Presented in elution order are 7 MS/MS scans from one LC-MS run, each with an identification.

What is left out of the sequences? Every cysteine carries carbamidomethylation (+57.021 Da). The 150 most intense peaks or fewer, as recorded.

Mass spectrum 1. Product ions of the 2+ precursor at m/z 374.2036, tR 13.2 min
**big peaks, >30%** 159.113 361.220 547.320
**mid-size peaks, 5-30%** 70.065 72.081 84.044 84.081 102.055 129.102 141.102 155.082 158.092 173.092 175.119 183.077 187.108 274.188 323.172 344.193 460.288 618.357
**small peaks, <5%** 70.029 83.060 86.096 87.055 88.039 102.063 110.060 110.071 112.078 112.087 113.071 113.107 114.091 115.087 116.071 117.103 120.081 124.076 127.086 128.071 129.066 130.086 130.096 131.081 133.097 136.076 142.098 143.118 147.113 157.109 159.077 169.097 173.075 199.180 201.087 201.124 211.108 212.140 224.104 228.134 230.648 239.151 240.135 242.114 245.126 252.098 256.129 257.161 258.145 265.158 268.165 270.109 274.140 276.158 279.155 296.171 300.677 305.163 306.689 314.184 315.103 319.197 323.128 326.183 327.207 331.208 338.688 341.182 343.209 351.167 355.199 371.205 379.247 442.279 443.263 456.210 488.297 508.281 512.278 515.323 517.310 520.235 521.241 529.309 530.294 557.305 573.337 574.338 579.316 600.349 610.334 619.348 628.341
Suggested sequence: EASVSVR
How sure: 0.99
PTMs: none
Fragment ions:
- 361.220: y3+
- 547.320: y5+
- 159.113: internal-SV-CO
- 175.119: y1+
- 72.081: V immonium
- 460.288: y4+
- 173.092: a2+
- 183.077: b2-H2O+
- 187.108: internal-SV
- 102.055: a1+
- 274.188: y2+
- 84.044: E-H2O immonium
- 344.193: y3-NH3+
- 618.357: y6+
- 158.092: y1-NH3+
- 257.161: y2-NH3+
- 270.109: b3-H2O+
- 529.309: y5-H2O+
- 201.087: b2+
- 256.129: internal-SVS-H2O
- 265.158: y5-H2O++
- 274.140: internal-SVS
- 169.097: internal-SV-H2O
- 343.209: y3-H2O+
- 112.087: R-NH3 immonium
- 442.279: y4-H2O+
- 159.077: internal-AS
- 240.135: internal-ASV-H2O
- 530.294: y5-NH3+
- 258.145: internal-ASV
- 443.263: y4-NH3+
- 230.648: y4++
- 131.081: internal-AS-CO
- 600.349: y6-H2O+
- 157.109: y1-H2O+
- 456.210: b5-H2O+
- 300.677: y6-H2O++

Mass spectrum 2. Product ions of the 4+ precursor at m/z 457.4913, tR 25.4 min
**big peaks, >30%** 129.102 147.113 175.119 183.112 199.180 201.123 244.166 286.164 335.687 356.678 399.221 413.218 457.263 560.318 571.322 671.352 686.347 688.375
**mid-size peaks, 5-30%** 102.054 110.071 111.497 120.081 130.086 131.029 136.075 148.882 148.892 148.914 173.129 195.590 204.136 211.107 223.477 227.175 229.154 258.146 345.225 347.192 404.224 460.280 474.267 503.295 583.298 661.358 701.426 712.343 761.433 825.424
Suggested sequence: KAHVM(ox)EIQVNGGSIAEK
How sure: 0.90
PTMs: oxidation on M5
Taxon: Toxoplasma gondii
Fragment ions:
- 129.102: y1-H2O+
- 183.112: b2-NH3+
- 413.218: b7++
- 356.678: b6++
- 147.113: y1+
- 661.358: y7+
- 110.071: H immonium
- 347.192: y3+
- 712.343: b6+
- 460.280: y4+
- 258.146: y2-H2O+
- 825.424: b7+
- 761.433: b7-CH4SO+
- 583.298: b5+
- 130.086: y1-NH3+
- 102.054: E immonium
Probable co-eluting peptide: LLQGVSAAR (2+), giving y1+ 175.119, b2+ 227.175, y4+ 404.224, y5+ 503.295, y6+ 560.318, y7+ 688.375

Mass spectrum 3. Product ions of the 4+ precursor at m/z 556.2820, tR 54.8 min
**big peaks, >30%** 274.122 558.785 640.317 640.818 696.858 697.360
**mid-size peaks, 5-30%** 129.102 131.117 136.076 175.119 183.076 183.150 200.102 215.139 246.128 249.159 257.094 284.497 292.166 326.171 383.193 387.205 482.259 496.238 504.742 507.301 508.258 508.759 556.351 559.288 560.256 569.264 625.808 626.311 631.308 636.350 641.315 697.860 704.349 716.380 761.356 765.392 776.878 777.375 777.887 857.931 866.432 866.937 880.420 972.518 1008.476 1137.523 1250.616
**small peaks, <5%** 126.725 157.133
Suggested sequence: AQYKPIDGVIEQDEEGRFK
How sure: 0.99
PTMs: none
Taxon: Toxoplasma gondii
Fragment ions:
- 129.102: y1-H2O+
- 866.432: y15++
- 880.420: y7+
- 1137.523: y9+
- 200.102: b2+
- 1008.476: y8+
- 507.301: y4+
- 765.392: y6+
- 761.356: y13++
- 866.937: y15++ 13C
- 482.259: internal-PIDGV
- 625.808: y10++
- 636.350: y5+
- 1250.616: y10+
- 183.076: b2-NH3+
- 136.076: Y immonium
- 560.256: y9-H2O++
- 626.311: y10++ 13C
- 972.518: b9+
- 569.264: y9++
- 857.931: y15-NH3++
- 504.742: y8++
- 326.171: internal-PID
- 383.193: y6++

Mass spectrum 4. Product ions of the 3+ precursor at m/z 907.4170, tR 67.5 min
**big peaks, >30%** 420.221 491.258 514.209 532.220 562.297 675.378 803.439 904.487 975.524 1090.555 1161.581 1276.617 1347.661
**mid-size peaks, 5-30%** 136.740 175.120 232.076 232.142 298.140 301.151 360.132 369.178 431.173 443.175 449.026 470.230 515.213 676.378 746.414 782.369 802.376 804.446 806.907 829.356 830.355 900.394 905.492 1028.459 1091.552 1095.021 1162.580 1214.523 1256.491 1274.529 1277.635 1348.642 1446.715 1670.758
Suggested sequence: ACAGATPEAATGSEVADADATGALAASTGR
How sure: 0.99
PTMs: only the fixed ones
Taxon: Toxoplasma gondii
Fragment ions:
- 803.439: y9+
- 904.487: y10+
- 562.297: y6+
- 1090.555: y12+
- 975.524: y11+
- 491.258: y5+
- 1347.661: y15+
- 420.221: y4+
- 532.220: b6+
- 514.209: b6-H2O+
- 675.378: y7+
- 1161.581: y13+
- 1276.617: y14+
- 905.492: y10+ 13C
- 804.446: y9+ 13C
- 746.414: y8+
- 1091.552: y12+ 13C
- 900.394: b10+
- 1274.529: b14+
- 431.173: b5+
- 515.213: b6-H2O+ 13C
- 360.132: b4+
- 369.178: internal-PEAA
- 829.356: b9+
- 232.076: b2+
- 1162.580: y13+ 13C
- 1095.021: y24++
- 1446.715: y16+
- 301.151: internal-AGAT
- 175.120: y1+
- 298.140: internal-PEA
- 830.355: b9+ 13C
- 232.142: y2+
- 676.378: y7+ 13C

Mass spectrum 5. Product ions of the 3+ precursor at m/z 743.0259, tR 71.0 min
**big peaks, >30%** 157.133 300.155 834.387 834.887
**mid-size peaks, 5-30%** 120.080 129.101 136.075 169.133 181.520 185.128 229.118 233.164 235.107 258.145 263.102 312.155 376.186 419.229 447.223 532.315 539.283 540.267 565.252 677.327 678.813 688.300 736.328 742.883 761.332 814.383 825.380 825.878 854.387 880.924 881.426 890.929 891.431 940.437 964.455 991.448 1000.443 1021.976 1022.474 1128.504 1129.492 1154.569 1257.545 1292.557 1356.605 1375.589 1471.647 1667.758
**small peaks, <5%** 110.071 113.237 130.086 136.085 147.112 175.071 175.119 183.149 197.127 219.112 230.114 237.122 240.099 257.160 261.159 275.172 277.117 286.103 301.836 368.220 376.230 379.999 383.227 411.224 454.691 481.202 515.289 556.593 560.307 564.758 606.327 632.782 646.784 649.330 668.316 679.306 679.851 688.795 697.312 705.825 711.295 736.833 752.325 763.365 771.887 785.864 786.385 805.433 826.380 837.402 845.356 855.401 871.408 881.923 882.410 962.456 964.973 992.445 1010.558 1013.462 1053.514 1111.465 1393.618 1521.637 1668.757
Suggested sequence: ALDFLPVDVEHHGEEYTQK
How sure: 0.99
PTMs: none
Taxon: Toxoplasma gondii
Fragment ions:
- 834.387: y14++
- 300.155: b3+
- 157.133: a2+
- 834.887: y14++ 13C
- 991.448: y8+
- 890.929: y15++
- 185.128: b2+
- 312.155: internal-PVD
- 447.223: b4+
- 854.387: y7+
- 1021.976: y17++
- 1128.504: y9+
- 263.102: internal-DF
- 235.107: internal-DF-CO
- 736.328: y12++
- 120.080: F immonium
- 419.229: a4+
- 825.380: y14-H2O++
- 376.186: internal-LDF
- 1667.758: y14+
- 825.878: y14-H2O++ 13C
- 1257.545: y10+
- 540.267: internal-PVDVE
- 233.164: internal-FL-CO
- 678.813: y11++
- 129.101: y1-H2O+
- 677.327: internal-PVDVEH
- 1471.647: y12+
- 258.145: y2-NH3+
- 1022.474: y17++ 13C
- 136.075: Y immonium
- 891.431: y15++ 13C
- 229.118: internal-LD
- 1356.605: y11+
- 539.283: y4+
- 532.315: a5+
- 964.455: y16++
- 169.133: internal-PV-CO
- 785.864: y13++
- 147.112: y1+
- 275.172: y2+
- 257.160: y2-H2O+
- 411.224: internal-PVDV
- 261.159: internal-FL
- 197.127: internal-PV
- 668.316: y5+
- 560.307: b5+
- 1111.465: y9-NH3+
- 992.445: y8+ 13C
- 110.071: H immonium
- 1668.757: y14+ 13C
- 882.410: y15-NH3++
- 1013.462: y17-NH3++
- 826.380: y14-H2O++ 13C2
- 736.833: y12++ 13C
- 481.202: internal-DVEH
- 564.758: y9++
- 130.086: y1-NH3+
- 230.114: internal-TQ

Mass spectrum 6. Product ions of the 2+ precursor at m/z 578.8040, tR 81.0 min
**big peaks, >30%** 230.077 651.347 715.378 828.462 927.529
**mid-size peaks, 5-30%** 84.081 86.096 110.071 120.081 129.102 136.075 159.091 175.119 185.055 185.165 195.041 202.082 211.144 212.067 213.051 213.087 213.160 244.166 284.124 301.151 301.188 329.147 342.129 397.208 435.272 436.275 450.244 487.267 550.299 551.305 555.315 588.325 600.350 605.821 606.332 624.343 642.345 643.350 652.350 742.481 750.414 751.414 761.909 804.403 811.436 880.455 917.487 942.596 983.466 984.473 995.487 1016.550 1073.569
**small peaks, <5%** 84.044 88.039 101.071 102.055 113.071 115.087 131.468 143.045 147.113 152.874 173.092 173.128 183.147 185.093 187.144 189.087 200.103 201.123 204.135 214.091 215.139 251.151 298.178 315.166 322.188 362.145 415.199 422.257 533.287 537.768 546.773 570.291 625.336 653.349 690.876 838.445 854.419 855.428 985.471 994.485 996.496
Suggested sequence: DNVIDLWGPK
How sure: 0.99
PTMs: none
Taxon: Toxoplasma gondii
Fragment ions:
- 828.462: y7+
- 230.077: b2+
- 715.378: y6+
- 927.529: y8+
- 301.188: y3+
- 185.165: internal-VI-CO
- 86.096: L/I immonium
- 600.350: y5+
- 487.267: y4+
- 329.147: b3+
- 244.166: y2+
- 213.051: b2-NH3+
- 213.160: internal-VI
- 84.081: K-NH3 immonium
- 202.082: a2+
- 212.067: b2-H2O+
- 129.102: y1-H2O+
- 159.091: W immonium
- 301.151: a3+
- 811.436: y7-NH3+
- 88.039: a1+
- 147.113: y1+
- 570.291: p-NH3++
- 415.199: internal-DLW
Probable co-eluting peptide: KSEPLSPDEVTDLFR (3+), giving y1+ 175.119, y2+ 322.188, y3+ 435.272, y4+ 550.299, b5+ 555.315, b6+ 642.345, y5+ 651.347, y6+ 750.414, b9+ 983.466, y8+ 994.485

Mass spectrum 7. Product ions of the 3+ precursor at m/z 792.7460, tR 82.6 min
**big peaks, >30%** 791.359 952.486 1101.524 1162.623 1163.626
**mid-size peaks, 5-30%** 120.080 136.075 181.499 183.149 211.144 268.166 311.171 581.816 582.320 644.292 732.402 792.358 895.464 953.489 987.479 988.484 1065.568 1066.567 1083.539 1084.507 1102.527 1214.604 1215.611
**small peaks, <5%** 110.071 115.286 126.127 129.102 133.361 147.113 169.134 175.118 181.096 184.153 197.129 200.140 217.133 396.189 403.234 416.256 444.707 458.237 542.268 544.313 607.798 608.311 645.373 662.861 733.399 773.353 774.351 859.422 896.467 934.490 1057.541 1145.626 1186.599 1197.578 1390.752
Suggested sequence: KEQEEFPVNIPLGYSTQQLR
How sure: 0.99
PTMs: none
Taxon: Toxoplasma gondii
Fragment ions:
- 1162.623: y10+
- 1163.626: y10+ 13C
- 952.486: y8+
- 1101.524: b9+
- 581.816: y10++
- 732.402: y6+
- 953.489: y8+ 13C
- 1102.527: b9+ 13C
- 987.479: b8+
- 183.149: internal-IP-CO
- 1065.568: y9+
- 1214.604: b10+
- 311.171: internal-PVN
- 895.464: y7+
- 582.320: y10++ 13C
- 1066.567: y9+ 13C
- 1215.611: b10+ 13C
- 211.144: internal-IP
- 988.484: b8+ 13C
- 1084.507: b9-NH3+
- 644.292: b5+
- 268.166: internal-PLG
- 120.080: F immonium
- 136.075: Y immonium
- 175.118: y1+
- 896.467: y7+ 13C
- 645.373: y5+
- 1197.578: b10-NH3+
- 197.129: internal-PV
- 444.707: b7++
- 733.399: y6+ 13C
- 773.353: b6-H2O+
- 607.798: b10++
- 542.268: b9-H2O++
- 774.351: b6-H2O+ 13C
- 416.256: y3+
- 169.134: internal-PV-CO
- 396.189: b6++
- 458.237: internal-FPVN
- 544.313: y4+
- 184.153: internal-IP-CO 13C

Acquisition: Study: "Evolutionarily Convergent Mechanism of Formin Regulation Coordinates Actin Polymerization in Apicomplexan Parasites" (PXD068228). The material is from Toxoplasma gondii ME49. The sample: strain: ME49; extract: in-gel tryptic digest. enzyme=trypsin. Mass spectrometer used: Orbitrap Eclipse.